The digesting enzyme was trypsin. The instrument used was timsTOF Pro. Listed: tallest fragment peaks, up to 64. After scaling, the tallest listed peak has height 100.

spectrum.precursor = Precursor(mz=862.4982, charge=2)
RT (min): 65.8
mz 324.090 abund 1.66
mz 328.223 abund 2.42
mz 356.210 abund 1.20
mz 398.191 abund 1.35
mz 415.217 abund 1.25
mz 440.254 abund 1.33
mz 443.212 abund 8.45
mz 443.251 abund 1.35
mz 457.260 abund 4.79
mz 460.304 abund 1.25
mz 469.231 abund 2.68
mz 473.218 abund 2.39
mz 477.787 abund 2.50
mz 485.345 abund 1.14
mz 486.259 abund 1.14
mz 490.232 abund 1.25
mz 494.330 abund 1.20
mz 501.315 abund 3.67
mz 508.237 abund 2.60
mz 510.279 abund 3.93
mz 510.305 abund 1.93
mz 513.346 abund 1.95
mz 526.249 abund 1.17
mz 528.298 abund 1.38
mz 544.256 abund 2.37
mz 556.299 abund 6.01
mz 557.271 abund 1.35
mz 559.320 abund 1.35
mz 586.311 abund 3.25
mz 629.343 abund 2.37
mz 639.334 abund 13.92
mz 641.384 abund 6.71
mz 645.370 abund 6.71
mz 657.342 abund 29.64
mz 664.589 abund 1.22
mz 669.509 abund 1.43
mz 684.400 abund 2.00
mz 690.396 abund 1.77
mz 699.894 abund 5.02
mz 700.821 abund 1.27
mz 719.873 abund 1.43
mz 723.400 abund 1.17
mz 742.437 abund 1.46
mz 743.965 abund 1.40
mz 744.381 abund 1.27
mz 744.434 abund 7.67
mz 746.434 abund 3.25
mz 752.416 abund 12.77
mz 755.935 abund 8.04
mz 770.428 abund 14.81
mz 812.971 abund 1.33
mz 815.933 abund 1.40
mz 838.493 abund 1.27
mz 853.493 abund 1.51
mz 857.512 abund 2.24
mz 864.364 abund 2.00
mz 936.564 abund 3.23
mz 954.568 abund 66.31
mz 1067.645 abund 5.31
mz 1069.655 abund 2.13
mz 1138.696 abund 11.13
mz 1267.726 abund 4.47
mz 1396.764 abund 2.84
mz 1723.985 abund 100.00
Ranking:
- TIIEEAIPIVSGTKPR: secure, 99%
Chemical formula: C77H134N20O24
Calculated mass: 1722.9880 Da
Precursor error: -3.6 ppm
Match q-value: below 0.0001
Protein: Vitellogenin (LOC113039914, A0A6P6J2U4)
Residues: 746-761
Stretches of unproven order: T1-I3, S11-G12, T13-R16
What each peak is: 328.223 (b3) | 443.212 (internal-IEEA) | 457.260 (b4) | 477.787 (y9++) | 501.315 (y4) | 586.311 (b5) | 629.343 (a6) | 639.334 (b6-H2O) | 645.370 (y6) | 657.342 (b6) | 744.434 (y7) | 746.434 (y14-H2O++) | 752.416 (b7-H2O) | 770.428 (b7) | 853.493 (parent-H2O++) | 857.512 (y8) | 936.564 (y9-H2O) | 954.568 (y9) | 1067.645 (y10) | 1138.696 (y11) | 1267.726 (y12) | 1396.764 (y13) | 1723.985 (parent)